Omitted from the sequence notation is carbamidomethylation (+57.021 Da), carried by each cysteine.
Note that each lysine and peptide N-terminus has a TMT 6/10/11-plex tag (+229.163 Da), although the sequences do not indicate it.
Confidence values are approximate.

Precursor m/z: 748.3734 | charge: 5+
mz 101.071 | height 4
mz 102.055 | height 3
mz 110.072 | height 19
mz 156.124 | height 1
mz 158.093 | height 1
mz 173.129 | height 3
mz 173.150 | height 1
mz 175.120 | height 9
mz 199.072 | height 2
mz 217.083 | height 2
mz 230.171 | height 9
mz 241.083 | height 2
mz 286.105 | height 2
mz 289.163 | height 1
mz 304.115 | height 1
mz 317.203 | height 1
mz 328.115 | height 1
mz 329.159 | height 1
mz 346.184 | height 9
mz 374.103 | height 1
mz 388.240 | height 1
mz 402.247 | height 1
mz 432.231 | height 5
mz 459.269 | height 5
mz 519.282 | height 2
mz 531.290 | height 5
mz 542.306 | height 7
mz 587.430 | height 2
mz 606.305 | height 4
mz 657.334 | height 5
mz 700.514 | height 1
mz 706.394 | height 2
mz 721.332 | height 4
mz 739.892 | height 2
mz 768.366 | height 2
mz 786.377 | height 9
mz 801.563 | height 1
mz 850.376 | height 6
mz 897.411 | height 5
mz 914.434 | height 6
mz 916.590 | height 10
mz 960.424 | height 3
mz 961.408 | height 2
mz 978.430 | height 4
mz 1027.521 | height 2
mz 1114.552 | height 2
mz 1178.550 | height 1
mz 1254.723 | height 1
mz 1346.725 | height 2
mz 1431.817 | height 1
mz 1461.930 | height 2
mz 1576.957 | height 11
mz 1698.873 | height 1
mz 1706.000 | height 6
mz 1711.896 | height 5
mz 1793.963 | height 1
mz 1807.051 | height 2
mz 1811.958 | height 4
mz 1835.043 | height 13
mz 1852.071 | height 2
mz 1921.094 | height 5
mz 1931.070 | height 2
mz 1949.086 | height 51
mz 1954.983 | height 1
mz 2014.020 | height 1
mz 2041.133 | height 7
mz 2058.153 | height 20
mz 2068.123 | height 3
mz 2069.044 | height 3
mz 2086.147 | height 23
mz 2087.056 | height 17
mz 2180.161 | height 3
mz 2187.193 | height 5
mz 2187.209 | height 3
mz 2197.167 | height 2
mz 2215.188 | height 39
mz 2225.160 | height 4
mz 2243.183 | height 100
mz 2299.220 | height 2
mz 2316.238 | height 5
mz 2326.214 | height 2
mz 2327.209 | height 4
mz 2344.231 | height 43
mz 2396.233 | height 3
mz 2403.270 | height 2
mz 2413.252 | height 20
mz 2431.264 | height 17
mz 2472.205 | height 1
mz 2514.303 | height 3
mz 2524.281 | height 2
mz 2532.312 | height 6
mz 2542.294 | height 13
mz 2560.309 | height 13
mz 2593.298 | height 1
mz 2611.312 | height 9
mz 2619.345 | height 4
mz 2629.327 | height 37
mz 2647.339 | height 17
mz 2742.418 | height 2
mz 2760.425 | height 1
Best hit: KLTDTSKDEENHEESESLQEDM(ox)LGNR
Match confidence: almost certain, 99%
Mods: oxidation on M22
Theoretical neutral mass: 3736.8306 Da
Precursor mass error: -0.0 ppm
Matched intensity: 70%
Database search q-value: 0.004
Source protein: Cell division cycle and apoptosis regulator protein 1 (CCAR1, Q8IX12)
Protein positions: 978-1003
Peaks accounted for:
101.071	Imm-Q
102.055	Imm-E
110.072	Imm-H
158.093	y1-NH3
175.120	y1
199.072	int TD-H2O
217.083	int TD
230.171	tag ion
286.105	int DTS-H2O
289.163	y2
304.115	int DTS
329.159	y3-NH3
346.184	y3
459.269	y4
542.306	y5-CH4SO
587.430	b1
606.305	y5
657.334	y6-CH4SO
700.514	b2
721.332	y6
786.377	y7-CH4SO
801.563	b3
850.376	y7
914.434	y8-CH4SO
916.590	b4
960.424	y8-H2O
961.408	y8-NH3
978.430	y8
1027.521	y9-CH4SO
1114.552	y10-CH4SO
1178.550	y10
1461.930	b7
1576.957	b8
1706.000	b9
1807.051	a10
1835.043	b10
1921.094	a11
1931.070	b11-H2O
1949.086	b11
2058.153	a12
2068.123	b12-H2O
2086.147	b12
2187.193	a13
2197.167	b13-H2O
2215.188	b13
2316.238	a14
2326.214	b14-H2O
2327.209	b14-NH3
2344.231	b14
2403.270	a15
2413.252	b15-H2O
2431.264	b15
2532.312	a16
2542.294	b16-H2O
2560.309	b16
2619.345	a17
2629.327	b17-H2O
2647.339	b17
2742.418	b18-H2O
2760.425	b18

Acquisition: The biological source of the sample is Homo sapiens. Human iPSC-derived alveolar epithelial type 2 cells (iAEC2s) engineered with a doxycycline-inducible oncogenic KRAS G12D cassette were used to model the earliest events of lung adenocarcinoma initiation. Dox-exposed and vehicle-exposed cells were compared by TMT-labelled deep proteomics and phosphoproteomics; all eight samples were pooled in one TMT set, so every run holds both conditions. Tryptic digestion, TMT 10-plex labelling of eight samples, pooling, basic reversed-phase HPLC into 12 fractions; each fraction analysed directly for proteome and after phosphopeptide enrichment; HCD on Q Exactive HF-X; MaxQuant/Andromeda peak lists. Sample details: strain: iPSC line with NKX2-1 GFP and SFTPC tdTomato reporters; material: iPSC-derived alveolar epithelial type 2 cells; genotype: doxycycline-inducible KRAS G12D in AAVS1; extract: whole proteome; tmt mix: doxycycline vs vehicle. Protein digestion was performed with trypsin. Analysis was carried out on Q Exactive HF-X. Note that fragments of known charge are reported as if singly charged.